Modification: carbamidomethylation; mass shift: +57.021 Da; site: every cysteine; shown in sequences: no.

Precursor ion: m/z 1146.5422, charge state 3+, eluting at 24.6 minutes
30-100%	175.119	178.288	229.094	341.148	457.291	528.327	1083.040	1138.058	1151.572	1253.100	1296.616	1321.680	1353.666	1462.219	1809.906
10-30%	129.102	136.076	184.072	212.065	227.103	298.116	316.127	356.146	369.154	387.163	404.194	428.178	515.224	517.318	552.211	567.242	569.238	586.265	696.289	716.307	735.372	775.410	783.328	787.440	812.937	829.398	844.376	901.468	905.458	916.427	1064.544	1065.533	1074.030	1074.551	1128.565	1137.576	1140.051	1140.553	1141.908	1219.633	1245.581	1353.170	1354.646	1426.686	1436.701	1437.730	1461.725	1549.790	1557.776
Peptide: NNSAQAFLSPENPEEPYLDGISYNCVAPGKR [99%]
Molecular formula: C149H225N41O51S
Calculated monoisotopic mass: 3436.5994 Da
Precursor error: +1.6 ppm
Bonds covered: 21 of 30
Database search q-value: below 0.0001
From protein: Structural maintenance of chromosomes protein 1B (Smc1b, Q920F6)
Location: 1086-1116
Measured neutral mass: 3436.605 Da
Assigned peaks: 457.291 = y4+, 1253.100 = y22++, 1321.680 = y12+, 1083.040 = y19++, 1296.616 = y23++, 1809.906 = y16+, 1151.572 = y10+, 229.094 = b2+, 1462.219 = y26++, 341.148 = internal-PEN, 175.119 = y1+, 528.327 = y5+, 1353.666 = y24++ iso1, 905.458 = y16++, 1436.701 = y13+, 298.116 = b3-H2O+, 316.127 = b3+, 1140.553 = p-H2O+++, 227.103 = internal-PE, 696.289 = internal-PENPEE, 369.154 = b4-H2O+, 586.265 = b6+, 356.146 = internal-PEE, 901.468 = y8+, 1064.544 = y9+, 716.307 = b7-NH3+, 569.238 = b6-NH3+, 775.410 = y14++, 387.163 = b4+, 1426.686 = y25++, 1549.790 = y14+, 1353.170 = y24++, 428.178 = internal-SPEN, 1140.051 = y20++, 1074.030 = y19-H2O++, 916.427 = b9-NH3+, 136.076 = immonium Y, 567.242 = internal-PENPE, 212.065 = b2-NH3+, 829.398 = b8-NH3+, 515.224 = b5+, 787.440 = y7+

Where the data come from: The sample material stems from Mus musculus. Experimental condition: material: chromatoid body from testis; genotype: Smg6 germ-cell conditional knockout (Ngn3-Cre); extract: DDX4 immunoprecipitation (chromatoid body isolation). Proteins were digested with trypsin. Fragment spectra were generated by HCD and measured on LTQ Orbitrap Elite.